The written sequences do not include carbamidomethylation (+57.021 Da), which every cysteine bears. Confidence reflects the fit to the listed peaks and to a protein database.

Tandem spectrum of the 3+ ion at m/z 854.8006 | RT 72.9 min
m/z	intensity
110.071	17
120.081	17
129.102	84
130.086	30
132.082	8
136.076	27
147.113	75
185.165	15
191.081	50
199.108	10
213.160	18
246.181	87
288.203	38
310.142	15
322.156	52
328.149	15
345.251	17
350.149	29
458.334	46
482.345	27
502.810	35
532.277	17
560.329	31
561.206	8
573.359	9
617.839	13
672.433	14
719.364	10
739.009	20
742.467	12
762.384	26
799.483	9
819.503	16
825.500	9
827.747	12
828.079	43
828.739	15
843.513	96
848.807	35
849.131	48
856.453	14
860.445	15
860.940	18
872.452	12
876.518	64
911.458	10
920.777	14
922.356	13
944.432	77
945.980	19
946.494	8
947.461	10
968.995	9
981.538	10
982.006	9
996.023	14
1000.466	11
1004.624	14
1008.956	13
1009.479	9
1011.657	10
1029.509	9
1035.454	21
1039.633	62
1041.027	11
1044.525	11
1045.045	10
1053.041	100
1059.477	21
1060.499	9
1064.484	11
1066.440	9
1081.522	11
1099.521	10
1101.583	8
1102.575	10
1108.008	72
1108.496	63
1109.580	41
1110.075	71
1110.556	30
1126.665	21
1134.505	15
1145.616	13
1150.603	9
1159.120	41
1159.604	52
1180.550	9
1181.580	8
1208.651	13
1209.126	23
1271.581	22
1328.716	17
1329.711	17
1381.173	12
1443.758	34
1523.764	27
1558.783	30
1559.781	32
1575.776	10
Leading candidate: LVIRPYTPVSSDDDKGFVDLVVK
ID confidence: 0.99
Not ruled out: -
Formula: C117H188N28O36 | Monoisotopic mass: 2561.3741 Da | Error: +2.3 ppm | Bonds covered: 17 of 22 | Organism: Mus musculus | Neutral mass: 2561.380 Da | Termini: one end was not made by the enzyme | Residues the ladder does not order: L1-V2, I3-R4, P5-Y6, P8-V9, S11-D12
Fragment assignments: 147.113 = y1+, 246.181 = y2+, 345.251 = y3+, 458.334 = y4+, 573.359 = y5+, 672.433 = y6+, 819.503 = y7+, 876.518 = y8+, 1004.624 = y9+, 502.810 = y9++, 560.329 = y10++, 617.839 = y11++, 1523.764 = y14+, 762.384 = y14++, 860.445 = y16++, 1041.027 = y19++, 213.160 = b2+, 482.345 = b4+, 742.467 = b6+, 843.513 = b7+, 1039.633 = b9+, 1126.665 = b10+, 1328.716 = b12+, 1443.758 = b13+, 1558.783 = b14+, 872.452 = b16++, 945.980 = b17++, 1053.041 = b19++, 1109.580 = b20++, 1159.120 = b21++, 1208.651 = b22++, 129.102 = y1-H2O+, 130.086 = y1-NH3+, 1110.075 = y20-H2O++, 1110.556 = y20-NH3++, 825.500 = b7-H2O+, 1044.525 = b19-NH3++, 1150.603 = b21-NH3++, 185.165 = a2+, 848.807 = precursor-H2O+++, 849.131 = precursor-NH3+++, 199.108 = TP internal, 120.081 = immonium F, 136.076 = immonium Y, 860.940 = y16++ iso1, 1329.711 = b12+ iso1, 1559.781 = b14+ iso1

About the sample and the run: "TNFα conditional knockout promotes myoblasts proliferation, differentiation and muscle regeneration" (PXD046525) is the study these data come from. The origin of the sample is Mus musculus. Recorded for this sample: material: primary myoblasts; genotype: floxed control (Tnf flox); time: 2 days differentiation; extract: cytoplasmic protein fraction. The enzyme used for digestion was trypsin. Acquisition: HCD on Orbitrap Exploris 480.